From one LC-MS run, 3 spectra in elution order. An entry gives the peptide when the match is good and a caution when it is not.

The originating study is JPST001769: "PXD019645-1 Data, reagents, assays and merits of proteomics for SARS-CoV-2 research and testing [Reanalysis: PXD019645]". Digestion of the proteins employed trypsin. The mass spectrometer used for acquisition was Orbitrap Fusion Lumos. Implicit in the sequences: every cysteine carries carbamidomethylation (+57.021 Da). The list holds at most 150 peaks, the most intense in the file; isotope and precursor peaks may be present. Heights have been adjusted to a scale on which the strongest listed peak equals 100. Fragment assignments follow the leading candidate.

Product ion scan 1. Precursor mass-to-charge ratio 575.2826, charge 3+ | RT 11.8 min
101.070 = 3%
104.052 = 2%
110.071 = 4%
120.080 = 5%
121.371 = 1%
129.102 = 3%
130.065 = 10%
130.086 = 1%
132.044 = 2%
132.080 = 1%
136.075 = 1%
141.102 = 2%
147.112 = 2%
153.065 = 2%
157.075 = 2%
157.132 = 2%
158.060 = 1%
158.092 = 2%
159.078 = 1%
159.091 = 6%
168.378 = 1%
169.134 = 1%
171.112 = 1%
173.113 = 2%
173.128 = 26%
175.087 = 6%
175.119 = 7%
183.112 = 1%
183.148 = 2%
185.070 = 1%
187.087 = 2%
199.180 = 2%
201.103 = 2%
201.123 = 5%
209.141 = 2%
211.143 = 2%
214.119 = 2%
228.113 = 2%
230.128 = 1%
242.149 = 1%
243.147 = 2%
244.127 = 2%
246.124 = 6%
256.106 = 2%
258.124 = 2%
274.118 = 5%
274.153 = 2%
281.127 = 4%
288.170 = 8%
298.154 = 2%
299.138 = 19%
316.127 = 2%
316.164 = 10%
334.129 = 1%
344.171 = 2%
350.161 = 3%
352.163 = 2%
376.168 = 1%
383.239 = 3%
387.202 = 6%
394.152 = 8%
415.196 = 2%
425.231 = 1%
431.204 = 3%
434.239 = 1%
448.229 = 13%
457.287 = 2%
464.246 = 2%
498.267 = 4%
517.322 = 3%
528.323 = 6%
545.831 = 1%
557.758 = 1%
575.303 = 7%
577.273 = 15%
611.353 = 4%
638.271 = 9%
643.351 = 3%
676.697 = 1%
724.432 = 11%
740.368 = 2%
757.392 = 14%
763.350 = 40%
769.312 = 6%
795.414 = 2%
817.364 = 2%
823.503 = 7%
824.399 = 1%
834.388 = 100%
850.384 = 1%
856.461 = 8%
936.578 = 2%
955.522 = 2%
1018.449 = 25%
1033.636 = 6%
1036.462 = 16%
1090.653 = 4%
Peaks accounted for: none made
Best hit: no peptide assigned

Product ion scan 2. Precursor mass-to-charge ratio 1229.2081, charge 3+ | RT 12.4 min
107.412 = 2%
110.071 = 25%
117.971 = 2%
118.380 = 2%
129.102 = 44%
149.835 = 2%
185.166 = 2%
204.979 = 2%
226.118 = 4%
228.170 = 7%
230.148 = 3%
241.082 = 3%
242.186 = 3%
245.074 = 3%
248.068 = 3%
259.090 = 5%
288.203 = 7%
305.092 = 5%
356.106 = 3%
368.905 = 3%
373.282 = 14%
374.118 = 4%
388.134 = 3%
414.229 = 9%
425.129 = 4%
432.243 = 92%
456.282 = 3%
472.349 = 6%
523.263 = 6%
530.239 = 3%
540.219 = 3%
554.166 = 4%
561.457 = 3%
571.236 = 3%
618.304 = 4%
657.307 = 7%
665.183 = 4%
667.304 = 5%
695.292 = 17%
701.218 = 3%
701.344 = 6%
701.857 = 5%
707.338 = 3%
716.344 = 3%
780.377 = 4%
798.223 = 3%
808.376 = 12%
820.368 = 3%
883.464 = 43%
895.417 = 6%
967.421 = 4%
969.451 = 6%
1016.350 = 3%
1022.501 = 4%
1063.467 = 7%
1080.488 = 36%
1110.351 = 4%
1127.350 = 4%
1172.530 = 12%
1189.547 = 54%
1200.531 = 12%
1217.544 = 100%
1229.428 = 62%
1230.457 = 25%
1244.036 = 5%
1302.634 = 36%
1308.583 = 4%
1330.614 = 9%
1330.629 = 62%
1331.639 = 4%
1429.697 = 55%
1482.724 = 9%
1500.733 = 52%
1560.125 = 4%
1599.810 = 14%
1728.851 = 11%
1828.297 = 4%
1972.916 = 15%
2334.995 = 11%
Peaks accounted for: none made
Best hit: no reliable match

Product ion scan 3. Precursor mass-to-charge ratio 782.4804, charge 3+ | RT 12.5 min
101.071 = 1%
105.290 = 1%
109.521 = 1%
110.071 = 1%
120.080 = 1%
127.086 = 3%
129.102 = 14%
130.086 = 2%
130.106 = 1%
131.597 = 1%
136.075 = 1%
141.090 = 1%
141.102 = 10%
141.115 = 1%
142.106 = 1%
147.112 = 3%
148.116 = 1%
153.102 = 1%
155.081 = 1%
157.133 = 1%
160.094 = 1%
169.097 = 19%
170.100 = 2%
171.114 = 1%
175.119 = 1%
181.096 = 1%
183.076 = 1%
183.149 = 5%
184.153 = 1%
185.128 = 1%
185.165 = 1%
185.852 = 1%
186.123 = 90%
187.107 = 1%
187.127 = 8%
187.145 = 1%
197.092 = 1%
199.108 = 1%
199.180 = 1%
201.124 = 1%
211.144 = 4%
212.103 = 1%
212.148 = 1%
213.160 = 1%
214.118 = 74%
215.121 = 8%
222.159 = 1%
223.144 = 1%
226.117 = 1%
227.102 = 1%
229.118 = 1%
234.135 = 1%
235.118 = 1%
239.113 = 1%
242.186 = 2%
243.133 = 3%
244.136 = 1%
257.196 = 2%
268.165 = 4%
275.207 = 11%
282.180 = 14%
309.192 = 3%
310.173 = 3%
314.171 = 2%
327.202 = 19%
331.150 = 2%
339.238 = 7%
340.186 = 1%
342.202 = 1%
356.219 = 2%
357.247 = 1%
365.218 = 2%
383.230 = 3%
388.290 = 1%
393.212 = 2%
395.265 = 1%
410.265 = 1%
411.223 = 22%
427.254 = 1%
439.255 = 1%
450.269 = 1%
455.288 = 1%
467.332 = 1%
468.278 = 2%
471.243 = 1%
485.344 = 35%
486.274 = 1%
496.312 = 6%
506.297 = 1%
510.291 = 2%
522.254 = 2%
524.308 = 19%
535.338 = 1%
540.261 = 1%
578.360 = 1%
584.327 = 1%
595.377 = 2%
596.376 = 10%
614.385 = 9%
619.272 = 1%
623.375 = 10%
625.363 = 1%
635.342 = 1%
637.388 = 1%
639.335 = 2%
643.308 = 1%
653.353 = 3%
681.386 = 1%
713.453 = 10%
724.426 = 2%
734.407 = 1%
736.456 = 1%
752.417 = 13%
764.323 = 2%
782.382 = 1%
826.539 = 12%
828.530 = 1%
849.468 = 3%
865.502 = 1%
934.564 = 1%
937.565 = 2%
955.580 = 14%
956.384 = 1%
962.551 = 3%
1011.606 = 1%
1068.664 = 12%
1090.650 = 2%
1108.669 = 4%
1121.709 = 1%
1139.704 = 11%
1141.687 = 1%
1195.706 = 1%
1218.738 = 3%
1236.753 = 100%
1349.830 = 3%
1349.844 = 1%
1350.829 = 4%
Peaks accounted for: none made
Best hit: none found